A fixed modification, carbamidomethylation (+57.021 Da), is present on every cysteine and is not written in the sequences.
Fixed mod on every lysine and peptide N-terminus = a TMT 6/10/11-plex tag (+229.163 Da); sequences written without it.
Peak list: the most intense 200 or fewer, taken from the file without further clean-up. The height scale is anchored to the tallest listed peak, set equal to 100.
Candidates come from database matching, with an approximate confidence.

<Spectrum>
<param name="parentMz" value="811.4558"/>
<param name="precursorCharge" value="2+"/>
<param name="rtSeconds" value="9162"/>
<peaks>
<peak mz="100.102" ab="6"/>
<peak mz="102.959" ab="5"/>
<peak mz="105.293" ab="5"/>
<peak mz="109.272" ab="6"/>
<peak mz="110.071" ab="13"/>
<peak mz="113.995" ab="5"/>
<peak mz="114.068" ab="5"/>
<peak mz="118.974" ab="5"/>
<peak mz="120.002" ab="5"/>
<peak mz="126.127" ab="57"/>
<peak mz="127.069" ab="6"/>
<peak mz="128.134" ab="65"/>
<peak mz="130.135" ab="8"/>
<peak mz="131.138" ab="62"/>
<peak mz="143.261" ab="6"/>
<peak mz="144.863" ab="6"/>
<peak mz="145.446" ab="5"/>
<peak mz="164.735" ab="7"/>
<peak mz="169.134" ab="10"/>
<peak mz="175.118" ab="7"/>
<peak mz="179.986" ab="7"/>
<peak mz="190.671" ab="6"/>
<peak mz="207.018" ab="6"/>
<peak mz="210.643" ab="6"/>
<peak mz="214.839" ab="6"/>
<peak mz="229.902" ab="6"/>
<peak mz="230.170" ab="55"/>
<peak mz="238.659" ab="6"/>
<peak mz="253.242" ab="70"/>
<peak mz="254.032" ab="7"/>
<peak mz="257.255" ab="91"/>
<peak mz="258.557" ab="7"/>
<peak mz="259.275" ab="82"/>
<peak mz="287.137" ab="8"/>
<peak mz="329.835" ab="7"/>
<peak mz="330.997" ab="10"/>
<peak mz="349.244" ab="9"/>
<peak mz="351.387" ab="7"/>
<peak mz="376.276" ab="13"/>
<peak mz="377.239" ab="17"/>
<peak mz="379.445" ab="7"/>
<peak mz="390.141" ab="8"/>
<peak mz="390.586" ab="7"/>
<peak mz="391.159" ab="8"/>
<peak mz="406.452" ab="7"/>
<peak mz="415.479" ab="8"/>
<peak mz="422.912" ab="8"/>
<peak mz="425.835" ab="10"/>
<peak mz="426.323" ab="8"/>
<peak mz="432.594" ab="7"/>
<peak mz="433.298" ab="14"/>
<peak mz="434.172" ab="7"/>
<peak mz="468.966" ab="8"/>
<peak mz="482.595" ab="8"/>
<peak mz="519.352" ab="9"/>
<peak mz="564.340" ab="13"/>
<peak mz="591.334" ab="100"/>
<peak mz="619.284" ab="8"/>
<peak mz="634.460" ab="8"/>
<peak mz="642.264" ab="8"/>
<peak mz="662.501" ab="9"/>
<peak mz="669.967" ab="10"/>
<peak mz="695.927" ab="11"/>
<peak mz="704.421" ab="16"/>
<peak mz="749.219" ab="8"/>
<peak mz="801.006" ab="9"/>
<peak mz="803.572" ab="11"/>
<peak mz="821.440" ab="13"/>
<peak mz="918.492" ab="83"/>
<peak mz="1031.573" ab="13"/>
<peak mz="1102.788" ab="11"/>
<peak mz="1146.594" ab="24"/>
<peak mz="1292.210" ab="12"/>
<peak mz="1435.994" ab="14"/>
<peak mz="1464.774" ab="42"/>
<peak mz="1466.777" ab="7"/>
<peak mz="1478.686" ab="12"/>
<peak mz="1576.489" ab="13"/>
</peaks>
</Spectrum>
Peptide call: FVDLPGAEMGK
Assignment confidence: secure
PTMs: only the fixed ones
Calculated mass: 1620.8951 Da
Precursor error: +1.2 ppm
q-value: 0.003
Observed mass: 1620.897 Da
Order taken from the database: G6-E8
Peak assignments:
* 376.276 = y1
* 433.298 = y2
* 564.340 = y3
* 821.440 = y6
* 918.492 = y7
* 1031.573 = y8
* 1146.594 = y9
* 377.239 = b1
* 591.334 = b3
* 704.421 = b4
* 349.244 = a1
* 230.170 = whole tag
* 126.127 = reporter
* 128.134 = reporter
* 130.135 = reporter
* 131.138 = reporter

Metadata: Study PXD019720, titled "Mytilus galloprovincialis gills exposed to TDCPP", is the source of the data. The biological material was derived from Mytilus galloprovincialis. Sample conditions: run type: fraction series; material: gills; mixed conditions: control, solvent control (acetone) and TDCPP 10 µg/L at 7 and 28 days; extract: high pH reversed-phase peptide fraction; fraction: fraction 5. Enzyme used for proteolysis: trypsin. Analysis was carried out on LTQ Orbitrap Elite.